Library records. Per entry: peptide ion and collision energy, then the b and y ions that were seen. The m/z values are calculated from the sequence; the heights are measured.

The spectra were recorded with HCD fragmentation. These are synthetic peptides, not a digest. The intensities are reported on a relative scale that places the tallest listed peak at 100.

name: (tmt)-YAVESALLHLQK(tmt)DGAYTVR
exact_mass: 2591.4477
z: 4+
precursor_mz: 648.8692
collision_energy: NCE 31
- mass:175.119 | rel:18 | assignment:y1
- mass:506.286 | rel:45 | assignment:y11 3+
- mass:543.981 | rel:18 | assignment:y12 3+
- mass:563.339 | rel:9 | assignment:b3
- mass:569.825 | rel:9 | assignment:y8 2+
- mass:581.675 | rel:9 | assignment:y13 3+
- mass:605.354 | rel:9 | assignment:y14 3+
- mass:607.343 | rel:27 | assignment:b9 2+
- mass:633.854 | rel:64 | assignment:y9 2+
- mass:634.365 | rel:64 | assignment:y15 3+
- mass:643.040 | rel:18 | assignment:b13 3+
- mass:663.885 | rel:9 | assignment:b10 2+
- mass:666.357 | rel:18 | assignment:y6
- mass:690.396 | rel:82 | assignment:y10 2+
- mass:692.382 | rel:18 | assignment:b4
- mass:758.925 | rel:100 | assignment:y11 2+
- mass:779.414 | rel:9 | assignment:b5
- mass:815.467 | rel:45 | assignment:y12 2+
- mass:850.451 | rel:45 | assignment:b6
- mass:872.009 | rel:9 | assignment:y13 2+
- mass:963.535 | rel:45 | assignment:b7
- mass:1076.619 | rel:36 | assignment:b8

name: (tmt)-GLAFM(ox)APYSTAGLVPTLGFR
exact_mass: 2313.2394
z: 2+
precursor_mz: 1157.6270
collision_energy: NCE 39
- mass:175.119 | rel:22 | assignment:y1
- mass:287.192 | rel:42 | assignment:b1
- mass:322.187 | rel:4 | assignment:y2
- mass:379.209 | rel:9 | assignment:y3
- mass:400.276 | rel:75 | assignment:b2
- mass:471.313 | rel:100 | assignment:b3
- mass:492.293 | rel:10 | assignment:y4
- mass:593.341 | rel:3 | assignment:y5
- mass:618.381 | rel:78 | assignment:b4
- mass:690.393 | rel:51 | assignment:y6
- mass:765.417 | rel:21 | assignment:b5
- mass:789.462 | rel:11 | assignment:y7
- mass:836.454 | rel:16 | assignment:b6
- mass:902.546 | rel:3 | assignment:y8
- mass:959.567 | rel:12 | assignment:y9
- mass:1030.604 | rel:18 | assignment:y10
- mass:1096.570 | rel:2 | assignment:b8
- mass:1131.652 | rel:15 | assignment:y11
- mass:1218.684 | rel:8 | assignment:y12
- mass:1381.747 | rel:5 | assignment:y13
- mass:1412.708 | rel:3 | assignment:b12
- mass:1478.800 | rel:42 | assignment:y14
- mass:1549.837 | rel:12 | assignment:y15

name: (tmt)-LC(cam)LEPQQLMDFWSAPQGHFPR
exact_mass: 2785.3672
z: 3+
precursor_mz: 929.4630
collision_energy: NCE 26
- mass:175.119 | rel:13 | assignment:y1
- mass:272.172 | rel:25 | assignment:y2
- mass:343.254 | rel:13 | assignment:b1
- mass:419.240 | rel:18 | assignment:y3
- mass:419.720 | rel:39 | assignment:y7 2+
- mass:591.794 | rel:29 | assignment:y10 2+
- mass:616.369 | rel:14 | assignment:b3
- mass:665.328 | rel:21 | assignment:y11 2+
- mass:745.412 | rel:99 | assignment:b4
- mass:838.432 | rel:100 | assignment:y7
- mass:909.469 | rel:48 | assignment:y8
- mass:970.523 | rel:22 | assignment:b6
- mass:996.501 | rel:77 | assignment:y9
- mass:1021.489 | rel:13 | assignment:y17 2+
- mass:1098.582 | rel:22 | assignment:b7
- mass:1182.580 | rel:36 | assignment:y10
- mass:1184.574 | rel:18 | assignment:b18 2+
- mass:1211.666 | rel:13 | assignment:b8
- mass:1329.649 | rel:17 | assignment:y11
- mass:1444.676 | rel:21 | assignment:y12
- mass:1457.733 | rel:17 | assignment:b10
- mass:1604.801 | rel:17 | assignment:b11

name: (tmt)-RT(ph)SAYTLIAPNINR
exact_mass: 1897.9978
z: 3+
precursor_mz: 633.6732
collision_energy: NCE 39
- mass:175.119 | rel:31 | assignment:y1
- mass:193.639 | rel:6 | assignment:b1 2+
- mass:284.146 | rel:31 | assignment:b2 2+
- mass:289.162 | rel:7 | assignment:y2
- mass:307.174 | rel:29 | assignment:y5 2+
- mass:327.662 | rel:19 | assignment:b3 2+
- mass:342.693 | rel:2 | assignment:y6 2+
- mass:363.181 | rel:25 | assignment:b4 2+
- mass:386.271 | rel:8 | assignment:b1
- mass:402.246 | rel:9 | assignment:y3
- mass:444.713 | rel:19 | assignment:b5 2+
- mass:495.236 | rel:14 | assignment:b6 2+
- mass:516.289 | rel:20 | assignment:y4
- mass:551.778 | rel:13 | assignment:b7 2+
- mass:608.320 | rel:4 | assignment:b8 2+
- mass:613.342 | rel:100 | assignment:y5
- mass:643.839 | rel:2 | assignment:b9 2+
- mass:684.379 | rel:68 | assignment:y6
- mass:725.354 | rel:2 | assignment:b4
- mass:797.463 | rel:43 | assignment:y7
- mass:888.418 | rel:3 | assignment:b5
- mass:910.547 | rel:12 | assignment:y8
- mass:1011.595 | rel:12 | assignment:y9
- mass:1102.550 | rel:2 | assignment:b7
- mass:1174.658 | rel:6 | assignment:y10
- mass:1332.727 | rel:3 | assignment:y12

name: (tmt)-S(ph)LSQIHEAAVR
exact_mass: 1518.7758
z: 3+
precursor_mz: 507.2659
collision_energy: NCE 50
- mass:175.119 | rel:100 | assignment:y1
- mass:274.187 | rel:9 | assignment:y2
- mass:341.685 | rel:13 | assignment:y6 2+
- mass:345.224 | rel:13 | assignment:y3
- mass:397.169 | rel:24 | assignment:b1
- mass:416.262 | rel:67 | assignment:y4
- mass:510.253 | rel:4 | assignment:b2
- mass:545.304 | rel:65 | assignment:y5
- mass:597.285 | rel:2 | assignment:b3
- mass:682.363 | rel:33 | assignment:y6
- mass:725.343 | rel:7 | assignment:b4
- mass:795.447 | rel:6 | assignment:y7
- mass:838.427 | rel:4 | assignment:b5

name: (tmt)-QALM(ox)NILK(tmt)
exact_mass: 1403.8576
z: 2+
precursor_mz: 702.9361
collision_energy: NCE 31
- mass:358.229 | rel:100 | assignment:b1
- mass:376.276 | rel:100 | assignment:y1
- mass:429.266 | rel:83 | assignment:b2
- mass:489.360 | rel:67 | assignment:y2
- mass:542.350 | rel:83 | assignment:b3
- mass:602.444 | rel:17 | assignment:y3
- mass:716.487 | rel:33 | assignment:y4
- mass:803.428 | rel:17 | assignment:b5
- mass:863.522 | rel:17 | assignment:y5
- mass:916.512 | rel:33 | assignment:b6
- mass:1029.596 | rel:17 | assignment:b7
- mass:1047.643 | rel:33 | assignment:y7

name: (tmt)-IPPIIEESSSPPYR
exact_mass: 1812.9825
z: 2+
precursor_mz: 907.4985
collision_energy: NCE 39
- mass:175.119 | rel:11 | assignment:y1
- mass:343.254 | rel:100 | assignment:b1
- mass:435.235 | rel:3 | assignment:y3
- mass:440.307 | rel:5 | assignment:b2
- mass:532.288 | rel:30 | assignment:y4
- mass:619.320 | rel:7 | assignment:y5
- mass:650.444 | rel:4 | assignment:b4
- mass:687.849 | rel:3 | assignment:y12 2+
- mass:706.352 | rel:5 | assignment:y6
- mass:736.375 | rel:27 | assignment:y13 2+
- mass:763.528 | rel:2 | assignment:b5
- mass:793.384 | rel:19 | assignment:y7
- mass:922.427 | rel:18 | assignment:y8
- mass:1051.469 | rel:13 | assignment:y9
- mass:1164.553 | rel:17 | assignment:y10
- mass:1277.637 | rel:7 | assignment:y11
- mass:1374.690 | rel:15 | assignment:y12
- mass:1471.743 | rel:56 | assignment:y13

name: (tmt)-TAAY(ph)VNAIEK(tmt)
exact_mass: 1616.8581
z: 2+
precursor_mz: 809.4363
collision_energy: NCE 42
- mass:331.218 | rel:76 | assignment:b1
- mass:376.276 | rel:100 | assignment:y1
- mass:402.255 | rel:76 | assignment:b2
- mass:473.292 | rel:76 | assignment:b3
- mass:505.318 | rel:56 | assignment:y2
- mass:618.402 | rel:24 | assignment:y3
- mass:689.440 | rel:18 | assignment:y4
- mass:716.322 | rel:40 | assignment:b4
- mass:803.482 | rel:20 | assignment:y5
- mass:815.390 | rel:12 | assignment:b5
- mass:902.551 | rel:8 | assignment:y6
- mass:929.433 | rel:21 | assignment:b6
- mass:1000.470 | rel:13 | assignment:b7
- mass:1113.554 | rel:4 | assignment:b8
- mass:1145.581 | rel:2 | assignment:y7
- mass:1216.618 | rel:2 | assignment:y8
- mass:1242.597 | rel:3 | assignment:b9
- mass:1287.655 | rel:2 | assignment:y9

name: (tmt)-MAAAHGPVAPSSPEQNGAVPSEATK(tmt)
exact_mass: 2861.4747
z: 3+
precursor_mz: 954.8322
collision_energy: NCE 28
- mass:356.194 | rel:1 | assignment:b5 2+
- mass:376.276 | rel:4 | assignment:y1
- mass:384.705 | rel:4 | assignment:b6 2+
- mass:431.248 | rel:11 | assignment:y6 2+
- mass:477.323 | rel:4 | assignment:y2
- mass:480.782 | rel:4 | assignment:y7 2+
- mass:482.765 | rel:10 | assignment:b8 2+
- mass:518.284 | rel:18 | assignment:b9 2+
- mass:548.361 | rel:5 | assignment:y3
- mass:574.322 | rel:7 | assignment:b4
- mass:610.326 | rel:1 | assignment:b11 2+
- mass:653.842 | rel:5 | assignment:b12 2+
- mass:677.403 | rel:2 | assignment:y4
- mass:711.381 | rel:11 | assignment:b5
- mass:764.435 | rel:5 | assignment:y5
- mass:766.890 | rel:8 | assignment:b14 2+
- mass:768.402 | rel:6 | assignment:b6
- mass:778.910 | rel:4 | assignment:y13 2+
- mass:830.919 | rel:12 | assignment:b15 2+
- mass:861.488 | rel:100 | assignment:y6
- mass:887.941 | rel:8 | assignment:b16 2+
- mass:914.468 | rel:11 | assignment:y16 2+
- mass:916.452 | rel:14 | assignment:b17 2+
- mass:949.987 | rel:3 | assignment:y17 2+
- mass:951.970 | rel:34 | assignment:b18 2+
- mass:960.556 | rel:12 | assignment:y7
- mass:964.524 | rel:7 | assignment:b8
- mass:1001.504 | rel:34 | assignment:b19 2+
- mass:1031.593 | rel:3 | assignment:y8
- mass:1035.561 | rel:20 | assignment:b9
- mass:1076.558 | rel:2 | assignment:y20 2+
- mass:1088.615 | rel:6 | assignment:y9
- mass:1202.658 | rel:6 | assignment:y10
- mass:1219.646 | rel:2 | assignment:b11
- mass:1306.677 | rel:4 | assignment:b12
- mass:1330.716 | rel:3 | assignment:y11
- mass:1532.773 | rel:1 | assignment:b14
- mass:1556.812 | rel:1 | assignment:y13

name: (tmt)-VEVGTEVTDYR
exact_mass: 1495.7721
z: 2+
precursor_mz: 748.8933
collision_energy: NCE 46
- mass:175.119 | rel:46 | assignment:y1
- mass:329.239 | rel:24 | assignment:b1
- mass:338.182 | rel:100 | assignment:y2
- mass:453.209 | rel:3 | assignment:y3
- mass:458.281 | rel:38 | assignment:b2
- mass:554.257 | rel:1 | assignment:y4
- mass:557.350 | rel:8 | assignment:b3
- mass:614.371 | rel:12 | assignment:b4
- mass:653.325 | rel:4 | assignment:y5
- mass:715.419 | rel:8 | assignment:b5
- mass:844.461 | rel:11 | assignment:b6
- mass:940.437 | rel:2 | assignment:y8
- mass:1039.505 | rel:1 | assignment:y9

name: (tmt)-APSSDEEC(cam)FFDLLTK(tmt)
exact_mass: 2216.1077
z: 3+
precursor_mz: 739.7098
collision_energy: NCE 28
- mass:301.207 | rel:12 | assignment:b1
- mass:376.276 | rel:56 | assignment:y1
- mass:477.323 | rel:100 | assignment:y2
- mass:590.407 | rel:57 | assignment:y3
- mass:687.351 | rel:9 | assignment:b5
- mass:703.492 | rel:16 | assignment:y4
- mass:816.394 | rel:13 | assignment:b6
- mass:818.518 | rel:22 | assignment:y5
- mass:945.436 | rel:28 | assignment:b7
- mass:965.587 | rel:14 | assignment:y6
- mass:1105.467 | rel:29 | assignment:b8
- mass:1252.535 | rel:11 | assignment:b9
- mass:1514.631 | rel:8 | assignment:b11

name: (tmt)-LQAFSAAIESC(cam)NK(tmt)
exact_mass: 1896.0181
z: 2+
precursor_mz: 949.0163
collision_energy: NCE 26
- mass:343.254 | rel:100 | assignment:b1
- mass:376.276 | rel:35 | assignment:y1
- mass:471.313 | rel:84 | assignment:b2
- mass:490.319 | rel:27 | assignment:y2
- mass:542.350 | rel:68 | assignment:b3
- mass:650.349 | rel:18 | assignment:y3
- mass:689.418 | rel:61 | assignment:b4
- mass:737.381 | rel:74 | assignment:y4
- mass:776.450 | rel:34 | assignment:b5
- mass:847.488 | rel:45 | assignment:b6
- mass:866.424 | rel:54 | assignment:y5
- mass:918.525 | rel:79 | assignment:b7
- mass:979.508 | rel:37 | assignment:y6
- mass:1031.609 | rel:32 | assignment:b8
- mass:1050.545 | rel:33 | assignment:y7
- mass:1121.582 | rel:21 | assignment:y8
- mass:1160.651 | rel:24 | assignment:b9
- mass:1208.614 | rel:37 | assignment:y9
- mass:1247.683 | rel:3 | assignment:b10
- mass:1355.683 | rel:20 | assignment:y10
- mass:1426.720 | rel:17 | assignment:y11
- mass:1521.757 | rel:5 | assignment:b12